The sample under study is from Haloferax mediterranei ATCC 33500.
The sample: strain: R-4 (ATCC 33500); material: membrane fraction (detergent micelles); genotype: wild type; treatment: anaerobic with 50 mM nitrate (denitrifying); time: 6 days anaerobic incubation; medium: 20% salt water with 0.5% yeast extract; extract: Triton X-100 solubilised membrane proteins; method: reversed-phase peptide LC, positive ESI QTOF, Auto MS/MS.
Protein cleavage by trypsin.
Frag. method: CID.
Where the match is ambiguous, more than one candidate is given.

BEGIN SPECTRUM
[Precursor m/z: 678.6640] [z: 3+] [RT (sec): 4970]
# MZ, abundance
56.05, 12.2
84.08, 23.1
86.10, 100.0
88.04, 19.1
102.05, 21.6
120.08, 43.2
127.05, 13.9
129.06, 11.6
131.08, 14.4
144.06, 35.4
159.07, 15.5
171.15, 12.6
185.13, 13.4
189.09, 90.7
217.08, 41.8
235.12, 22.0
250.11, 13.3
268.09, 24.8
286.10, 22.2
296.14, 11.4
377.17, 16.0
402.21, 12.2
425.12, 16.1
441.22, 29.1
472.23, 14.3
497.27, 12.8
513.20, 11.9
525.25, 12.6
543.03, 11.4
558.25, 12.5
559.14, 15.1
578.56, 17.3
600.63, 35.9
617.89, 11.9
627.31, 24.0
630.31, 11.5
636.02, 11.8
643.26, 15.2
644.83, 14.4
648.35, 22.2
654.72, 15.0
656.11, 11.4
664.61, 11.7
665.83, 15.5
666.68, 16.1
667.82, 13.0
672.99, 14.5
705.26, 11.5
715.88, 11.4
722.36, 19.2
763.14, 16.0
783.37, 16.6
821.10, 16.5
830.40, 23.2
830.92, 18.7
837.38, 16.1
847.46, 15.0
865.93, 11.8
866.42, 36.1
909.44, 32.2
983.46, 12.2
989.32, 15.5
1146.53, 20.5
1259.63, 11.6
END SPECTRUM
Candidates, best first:
#1 DTSASELAIYDQLWHER | 0.99
Formula: C89H132N24O31
Calculated monoisotopic mass: 2032.9490 Da
Explained intensity: 39%
Backbone bonds with an ion: 9 of 16
Taxon: Haloferax mediterranei
Order not fixed by the main ion series: D1-T2, S5-L7, D11-L13, H15-R17
Annotation: imm(L/I) at 86.10, a1 at 88.04, imm(E) at 102.05, a2 at 189.09, b2 at 217.08, b3-H2O at 286.10, y3 at 441.22, y4 at 627.31, y9 2+ at 630.31, y10 2+ at 665.83, precursor-NH3 3+ at 672.99, y13 2+ at 830.40, y14 2+ at 865.93, y15 2+ at 909.44, y7 at 983.46, y8 at 1146.53, y9 at 1259.63